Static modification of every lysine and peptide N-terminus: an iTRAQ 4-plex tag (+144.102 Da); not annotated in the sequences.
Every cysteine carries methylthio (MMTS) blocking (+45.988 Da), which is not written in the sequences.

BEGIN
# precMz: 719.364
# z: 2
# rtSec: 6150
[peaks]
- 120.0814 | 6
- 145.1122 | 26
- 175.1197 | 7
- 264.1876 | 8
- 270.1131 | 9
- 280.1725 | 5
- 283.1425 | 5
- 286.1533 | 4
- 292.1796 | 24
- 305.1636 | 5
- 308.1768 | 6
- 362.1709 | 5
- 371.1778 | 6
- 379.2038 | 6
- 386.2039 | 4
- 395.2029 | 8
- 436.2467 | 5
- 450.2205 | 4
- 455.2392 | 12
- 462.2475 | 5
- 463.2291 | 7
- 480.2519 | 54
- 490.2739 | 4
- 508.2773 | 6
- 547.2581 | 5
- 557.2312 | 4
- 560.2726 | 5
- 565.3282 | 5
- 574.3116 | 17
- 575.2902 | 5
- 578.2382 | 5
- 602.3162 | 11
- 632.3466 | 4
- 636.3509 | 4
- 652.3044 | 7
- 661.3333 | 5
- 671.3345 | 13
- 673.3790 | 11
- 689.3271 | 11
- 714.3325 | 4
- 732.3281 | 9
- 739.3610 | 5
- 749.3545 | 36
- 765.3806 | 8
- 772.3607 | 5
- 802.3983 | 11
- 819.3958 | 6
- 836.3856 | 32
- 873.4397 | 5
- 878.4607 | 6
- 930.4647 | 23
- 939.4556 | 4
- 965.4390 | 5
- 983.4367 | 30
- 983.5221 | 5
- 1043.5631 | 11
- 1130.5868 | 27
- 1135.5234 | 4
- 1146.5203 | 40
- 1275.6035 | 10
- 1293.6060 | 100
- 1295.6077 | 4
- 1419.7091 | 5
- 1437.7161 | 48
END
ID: YSLGAELWAQR
P(correct): 90%
Other contenders: none close
Chemical formula: C63[13C]3H100N17[15N]O18
Matched intensity: 16%
Neutral mass: 1436.713 Da
Ions assigned:
mz,ion
175.12,y1
673.38,y5
930.46,y8
1043.56,y9
1130.59,y10
308.18,b1
395.20,b2
636.35,b5
765.38,b6
878.46,b7
286.15,y2-NH3
490.27,b3-H2O
280.17,a1

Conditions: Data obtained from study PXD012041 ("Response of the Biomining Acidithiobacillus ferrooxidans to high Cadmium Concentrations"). Source organism: Acidithiobacillus ferrooxidans ATCC 53993. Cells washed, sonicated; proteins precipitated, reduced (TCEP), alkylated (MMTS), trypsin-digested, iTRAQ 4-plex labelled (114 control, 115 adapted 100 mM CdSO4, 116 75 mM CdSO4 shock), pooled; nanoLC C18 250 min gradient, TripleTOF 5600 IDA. The peptides come from proteins digested with trypsin. Source instrument: TripleTOF 5600.